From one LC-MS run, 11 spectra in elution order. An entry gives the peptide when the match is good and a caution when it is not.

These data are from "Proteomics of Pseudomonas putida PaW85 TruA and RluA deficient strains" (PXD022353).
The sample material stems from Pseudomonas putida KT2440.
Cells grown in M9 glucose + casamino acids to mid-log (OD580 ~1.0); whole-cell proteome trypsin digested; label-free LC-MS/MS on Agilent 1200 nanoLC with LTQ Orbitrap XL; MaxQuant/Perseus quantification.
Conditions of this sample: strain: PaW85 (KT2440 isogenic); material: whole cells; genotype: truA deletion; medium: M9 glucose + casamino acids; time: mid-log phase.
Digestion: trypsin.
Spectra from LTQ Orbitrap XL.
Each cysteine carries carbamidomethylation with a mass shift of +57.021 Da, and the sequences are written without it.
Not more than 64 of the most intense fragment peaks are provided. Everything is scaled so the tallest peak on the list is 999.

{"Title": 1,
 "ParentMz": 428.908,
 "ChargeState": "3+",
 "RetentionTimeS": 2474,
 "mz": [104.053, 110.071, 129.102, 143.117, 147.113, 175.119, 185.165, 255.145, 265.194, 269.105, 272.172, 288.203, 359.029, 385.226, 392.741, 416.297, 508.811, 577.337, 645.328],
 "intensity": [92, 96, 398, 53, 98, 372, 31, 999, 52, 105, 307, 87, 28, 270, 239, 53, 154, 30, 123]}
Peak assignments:
| m/z | ion |
|---|---|
| 175.119 | y1 |
| 288.203 | y2 |
| 416.297 | y3 |
| 265.194 | y4++ |
| 508.811 | y8++ |
| 577.337 | y9++ |
| 385.226 | y9+++ |
| 269.105 | b2 |
| 104.053 | imm(M) |
| 110.071 | imm(H) |
Candidates:
1. MHKETELKLR | 0.99
Chemical formula: C55H97N17O16S | Share of listed intensity explained: 37% | Bonds covered: 6 of 9 | Protein: Thiamine triphosphatase (ygiF, Q88CJ4) | Residues: 1-10 | Species: Pseudomonas putida

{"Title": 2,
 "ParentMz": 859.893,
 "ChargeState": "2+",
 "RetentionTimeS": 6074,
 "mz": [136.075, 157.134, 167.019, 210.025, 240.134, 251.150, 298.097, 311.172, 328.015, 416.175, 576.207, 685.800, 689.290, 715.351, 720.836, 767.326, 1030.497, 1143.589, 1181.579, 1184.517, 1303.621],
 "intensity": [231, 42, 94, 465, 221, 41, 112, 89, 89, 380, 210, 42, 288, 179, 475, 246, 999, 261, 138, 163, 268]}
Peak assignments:
| m/z | ion |
|---|---|
| 715.351 | y6 |
| 1030.497 | y9 |
| 1143.589 | y10 |
| 1303.621 | y11 |
| 720.836 | y12++ |
| 416.175 | b3 |
| 576.207 | b4 |
| 689.290 | b5 |
| 298.097 | int. HC |
Candidates:
1. FMHCLPAFHNSETK | 0.90
Chemical formula: C76H111N21O21S2 | Share of listed intensity explained: 63% | Bonds covered: 5 of 13 | Protein: Ornithine carbamoyltransferase, catabolic (arcB, Q88P53) | Residues: 271-284 | Species: Pseudomonas putida

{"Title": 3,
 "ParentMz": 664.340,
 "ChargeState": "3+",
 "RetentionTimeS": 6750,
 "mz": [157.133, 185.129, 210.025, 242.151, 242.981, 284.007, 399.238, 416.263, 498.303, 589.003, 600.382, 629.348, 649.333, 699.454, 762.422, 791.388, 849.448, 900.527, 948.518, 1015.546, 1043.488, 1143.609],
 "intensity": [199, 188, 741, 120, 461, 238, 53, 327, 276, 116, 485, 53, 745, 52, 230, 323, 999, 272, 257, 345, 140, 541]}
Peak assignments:
| m/z | ion |
|---|---|
| 649.333 | y6 |
| 762.422 | y7 |
| 849.448 | y8 |
| 948.518 | y9 |
| 399.238 | b4 |
| 498.303 | b5 |
| 629.348 | b6 |
| 1043.488 | b11 |
Candidates:
1. NGKVVMGGDGQVSLGNTVMK | 0.90
Chemical formula: C82H143N25O28S2 | Share of listed intensity explained: 38% | Bonds covered: 7 of 19 | Protein: ATP-dependent protease subunit HslV (hslV, Q88D28) | Residues: 10-29 | Species: Pseudomonas putida
Apparently also in the isolation window: IAGADSNVAIGLAR, charge 2, m/z 664.37; its peaks: b2 185.129, b3 242.151, y4 416.263, y6 600.382, y7 699.454, y9 900.527, y12 1143.609

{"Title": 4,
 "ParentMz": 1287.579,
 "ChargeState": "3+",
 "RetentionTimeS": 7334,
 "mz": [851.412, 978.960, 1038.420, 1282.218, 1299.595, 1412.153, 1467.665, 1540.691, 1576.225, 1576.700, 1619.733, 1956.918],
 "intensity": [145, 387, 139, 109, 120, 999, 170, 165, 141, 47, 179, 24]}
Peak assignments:
| m/z | ion |
|---|---|
| 851.412 | y7 |
| 1956.918 | y17 |
| 978.960 | y17++ |
| 1299.595 | y24++ |
| 1412.153 | y26++ |
| 1540.691 | y28++ |
| 1576.225 | y29++ |
| 1619.733 | y30++ |
| 1038.420 | b9 |
| 1467.665 | y27-NH3++ |
Candidates:
1. MYAEQSAEQPQGGAQQAEPEAKHDDVVDAEFEEVK | 0.60

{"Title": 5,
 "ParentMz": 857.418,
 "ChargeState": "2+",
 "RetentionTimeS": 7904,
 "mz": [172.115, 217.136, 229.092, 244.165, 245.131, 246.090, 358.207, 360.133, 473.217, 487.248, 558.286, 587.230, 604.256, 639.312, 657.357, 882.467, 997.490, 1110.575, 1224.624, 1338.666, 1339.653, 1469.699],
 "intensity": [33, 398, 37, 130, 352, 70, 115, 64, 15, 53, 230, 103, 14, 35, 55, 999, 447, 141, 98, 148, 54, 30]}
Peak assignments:
| m/z | ion |
|---|---|
| 244.165 | y2 |
| 358.207 | y3 |
| 487.248 | y4 |
| 558.286 | y5 |
| 657.357 | y6 |
| 882.467 | y8 |
| 997.490 | y9 |
| 1110.575 | y10 |
| 1224.624 | y11 |
| 1338.666 | y12 |
| 1469.699 | y13 |
| 245.131 | b2 |
| 604.256 | b5 |
| 587.230 | b5-NH3 |
| 217.136 | a2 |
| 229.092 | int. NN |
| 246.090 | int. MN |
| 360.133 | int. MNN |
| 473.217 | int. LMNN |
| 639.312 | int. PQVAEN |
Candidates:
1. MLMNNLDPQVAENPK | 0.99
Chemical formula: C72H120N20O24S2 | Share of listed intensity explained: 98% | Bonds covered: 11 of 14 | Protein: Urocanate hydratase (hutU, Q88CZ6) | Residues: 33-47 | Species: Pseudomonas putida

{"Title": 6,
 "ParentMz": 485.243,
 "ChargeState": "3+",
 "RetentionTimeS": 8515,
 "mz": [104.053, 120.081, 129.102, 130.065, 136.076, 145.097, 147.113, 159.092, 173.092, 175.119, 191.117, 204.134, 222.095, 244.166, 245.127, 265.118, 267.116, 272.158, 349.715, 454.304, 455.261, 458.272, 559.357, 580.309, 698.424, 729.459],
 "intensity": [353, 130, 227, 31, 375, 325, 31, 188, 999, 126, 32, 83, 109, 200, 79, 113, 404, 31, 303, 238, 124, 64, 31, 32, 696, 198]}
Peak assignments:
| m/z | ion |
|---|---|
| 147.113 | y1 |
| 204.134 | y2 |
| 559.357 | y5 |
| 729.459 | y7 |
| 458.272 | y8++ |
| 580.309 | y10++ |
| 129.102 | y1-H2O |
| 267.116 | a2 |
| 104.053 | imm(M) |
| 136.076 | imm(Y) |
| 159.092 | imm(W) |
Candidates:
1. MYEDWGLNKLGK | 0.99
Chemical formula: C66H100N16O19S | Share of listed intensity explained: 36% | Bonds covered: 6 of 11 | Protein: Bacterioferritin (bfr-II, Q88NX1) | Residues: 31-42 | Species: Pseudomonas putida

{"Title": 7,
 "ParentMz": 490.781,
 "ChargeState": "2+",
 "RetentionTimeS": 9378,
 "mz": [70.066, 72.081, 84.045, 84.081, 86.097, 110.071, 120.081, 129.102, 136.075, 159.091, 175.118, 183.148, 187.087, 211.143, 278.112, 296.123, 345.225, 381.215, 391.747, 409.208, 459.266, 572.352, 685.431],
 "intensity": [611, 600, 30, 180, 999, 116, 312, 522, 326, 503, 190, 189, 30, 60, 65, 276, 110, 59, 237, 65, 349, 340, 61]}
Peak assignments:
| m/z | ion |
|---|---|
| 175.118 | y1 |
| 345.225 | y3 |
| 459.266 | y4 |
| 572.352 | y5 |
| 685.431 | y6 |
| 391.747 | y7++ |
| 296.123 | b3 |
| 409.208 | b4 |
| 278.112 | b3-H2O |
| 84.045 | a1 |
| 381.215 | a4 |
| 183.148 | int. PL-CO |
| 211.143 | int. PL |
| 70.066 | imm(P) |
| 86.097 | imm(L/I) |
Candidates:
1. [Gln->pyro-Glu]-QSPLLNGIR | 0.99
Chemical formula: C43H73N13O13 | Share of listed intensity explained: 58% | Bonds covered: 6 of 8 | Protein: Probable M18 family aminopeptidase 2 (apeB, Q88M44) | Residues: 69-77 | Species: Pseudomonas putida

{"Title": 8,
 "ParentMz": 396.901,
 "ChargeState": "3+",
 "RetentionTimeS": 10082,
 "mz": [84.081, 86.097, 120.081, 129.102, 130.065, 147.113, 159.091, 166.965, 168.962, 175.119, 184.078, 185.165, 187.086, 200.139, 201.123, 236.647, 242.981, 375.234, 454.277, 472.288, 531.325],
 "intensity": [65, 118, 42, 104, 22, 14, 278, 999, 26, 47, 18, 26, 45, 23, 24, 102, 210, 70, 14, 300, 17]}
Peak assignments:
| m/z | ion |
|---|---|
| 175.119 | y1 |
| 375.234 | y3 |
| 472.288 | y4 |
| 236.647 | y4++ |
| 200.139 | b2 |
| 531.325 | b5 |
| 454.277 | y4-H2O |
| 84.081 | imm(K-NH3) |
| 86.097 | imm(L/I) |
| 120.081 | imm(F) |
| 159.091 | imm(W) |
Candidates:
1. AKLFAWPSLR | 0.99
Chemical formula: C58H89N15O12 | Share of listed intensity explained: 42% | Bonds covered: 5 of 9 | Protein: UDP-N-acetylmuramoyl-L-alanyl-D-glutamate--2,6-diaminopimelate ligase (murE, Q88N81) | Residues: 219-228 | Species: Pseudomonas putida

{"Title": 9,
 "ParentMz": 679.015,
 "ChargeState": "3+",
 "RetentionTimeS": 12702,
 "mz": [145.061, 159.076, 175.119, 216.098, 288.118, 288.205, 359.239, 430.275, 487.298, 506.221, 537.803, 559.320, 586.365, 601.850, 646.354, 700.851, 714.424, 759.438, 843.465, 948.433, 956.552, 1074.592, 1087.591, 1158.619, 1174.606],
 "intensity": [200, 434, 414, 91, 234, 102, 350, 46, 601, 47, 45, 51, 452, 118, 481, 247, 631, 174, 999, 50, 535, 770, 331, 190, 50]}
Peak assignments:
| m/z | ion |
|---|---|
| 175.119 | y1 |
| 288.205 | y2 |
| 359.239 | y3 |
| 487.298 | y4 |
| 586.365 | y5 |
| 714.424 | y6 |
| 843.465 | y7 |
| 956.552 | y8 |
| 1087.591 | y9 |
| 1158.619 | y10 |
| 159.076 | b2 |
| 288.118 | b3 |
| 506.221 | b5 |
| 948.433 | b10 |
Candidates:
1. SAEFAVNSAAMLEQVQALR | 0.99
Chemical formula: C87H143N25O29S | Share of listed intensity explained: 70% | Bonds covered: 13 of 18 | Protein: Methylcrotonyl-CoA carboxylase biotin-containing subunit beta (mccB, Q88FM4) | Residues: 12-30 | Species: Pseudomonas putida

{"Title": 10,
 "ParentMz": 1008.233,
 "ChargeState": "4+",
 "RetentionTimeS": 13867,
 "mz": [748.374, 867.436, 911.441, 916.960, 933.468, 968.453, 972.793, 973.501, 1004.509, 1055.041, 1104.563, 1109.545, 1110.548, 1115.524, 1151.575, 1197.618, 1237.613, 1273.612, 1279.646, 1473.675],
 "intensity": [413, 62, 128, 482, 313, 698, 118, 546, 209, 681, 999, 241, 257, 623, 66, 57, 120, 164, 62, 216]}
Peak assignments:
| m/z | ion |
|---|---|
| 748.374 | y6 |
| 911.441 | y7 |
| 968.453 | y8 |
| 1115.524 | y9 |
| 867.436 | b17++ |
| 916.960 | b18++ |
| 973.501 | b19++ |
| 1055.041 | b20++ |
| 1104.563 | b21++ |
| 1197.618 | b22++ |
Candidates:
1. HAGVVDAEATIANDNRVVLYVWYDNEFGYSCQVVR | 0.90
Chemical formula: C179H265N49O56S | Share of listed intensity explained: 73% | Bonds covered: 10 of 34 | Protein: Glyceraldehyde-3-phosphate dehydrogenase (gapB, Q88KZ0) | Residues: 438-472 | Species: Pseudomonas putida

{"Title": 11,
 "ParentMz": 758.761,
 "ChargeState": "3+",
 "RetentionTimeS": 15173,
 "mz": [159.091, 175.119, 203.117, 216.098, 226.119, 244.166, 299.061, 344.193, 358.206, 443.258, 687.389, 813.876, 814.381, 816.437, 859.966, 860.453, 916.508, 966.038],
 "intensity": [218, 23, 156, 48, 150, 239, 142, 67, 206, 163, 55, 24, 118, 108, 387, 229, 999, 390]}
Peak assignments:
| m/z | ion |
|---|---|
| 175.119 | y1 |
| 859.966 | y15++ |
| 916.508 | y16++ |
| 966.038 | y17++ |
| 216.098 | b2 |
| 344.193 | b3 |
| 443.258 | b4 |
Candidates:
1. TNKVISTGMLLMLAEIDRLR | 0.90
Chemical formula: C98H176N28O29S2 | Share of listed intensity explained: 56% | Bonds covered: 5 of 19 | Protein: ATP-binding protein (PP_3024, Q88IH5) | Residues: 120-139 | Species: Pseudomonas putida